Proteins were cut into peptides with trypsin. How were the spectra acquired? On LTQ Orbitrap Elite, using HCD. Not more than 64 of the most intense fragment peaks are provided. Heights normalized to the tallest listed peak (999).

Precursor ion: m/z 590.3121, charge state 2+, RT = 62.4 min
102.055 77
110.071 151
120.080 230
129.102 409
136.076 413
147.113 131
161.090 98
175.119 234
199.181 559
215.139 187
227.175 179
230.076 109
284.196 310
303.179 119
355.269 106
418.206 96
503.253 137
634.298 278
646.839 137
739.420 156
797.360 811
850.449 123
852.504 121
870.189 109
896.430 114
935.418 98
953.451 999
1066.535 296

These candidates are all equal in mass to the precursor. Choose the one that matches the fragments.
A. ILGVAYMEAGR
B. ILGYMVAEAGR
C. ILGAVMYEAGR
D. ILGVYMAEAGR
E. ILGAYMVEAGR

Candidate D.

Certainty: secure, 99%
Labelled peaks: y1 175.119 | y3 303.179 | y5 503.253 | y6 634.298 | y7 797.360 | y8 896.430 | y9 953.451 | y10 1066.535 | b2 227.175 | b3 284.196 | a2 199.181 | E immonium 102.055 | Y immonium 136.076